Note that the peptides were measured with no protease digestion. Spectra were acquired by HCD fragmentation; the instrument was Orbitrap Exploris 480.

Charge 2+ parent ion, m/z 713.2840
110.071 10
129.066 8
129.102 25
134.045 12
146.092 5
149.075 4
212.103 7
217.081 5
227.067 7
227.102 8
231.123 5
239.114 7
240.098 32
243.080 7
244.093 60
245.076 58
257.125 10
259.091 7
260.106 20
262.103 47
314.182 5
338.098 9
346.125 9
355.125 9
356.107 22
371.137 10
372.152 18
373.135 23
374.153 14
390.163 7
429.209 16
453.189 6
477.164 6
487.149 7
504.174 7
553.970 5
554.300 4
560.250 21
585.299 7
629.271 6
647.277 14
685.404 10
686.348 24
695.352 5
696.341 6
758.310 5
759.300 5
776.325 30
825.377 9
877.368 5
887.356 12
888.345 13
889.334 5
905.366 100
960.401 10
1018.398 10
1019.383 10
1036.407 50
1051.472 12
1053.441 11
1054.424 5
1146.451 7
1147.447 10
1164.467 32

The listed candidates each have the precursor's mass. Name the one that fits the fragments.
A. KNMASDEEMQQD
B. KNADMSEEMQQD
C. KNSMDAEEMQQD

It is B, KNADMSEEMQQD. In terms of matched b and y ions, the counts are 9 for A, 12 for B and 9 for C.

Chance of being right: 99%
Fragment matches:
905.366  b8
244.093  y2-H2O
245.076  y2-NH3
1036.407  b9
262.103  y2
1164.467  b10
776.325  b7
373.135  y3-NH3
560.250  b5
260.106  internal MQ
372.152  y3-H2O
429.209  b4
647.277  b6
888.345  b8-NH3
887.356  b8-H2O
134.045  y1
1147.447  b10-NH3
257.125  internal QQ
1018.398  b9-H2O
1019.383  b9-NH3
346.125  internal SEE
1146.451  b10-H2O
259.091  internal EE
390.163  y3
504.174  y4-NH3
453.189  b8++
629.271  b6-H2O
477.164  internal MSEE
877.368  a8
759.300  b7-NH3
758.310  b7-H2O
314.182  b3
217.081  internal SE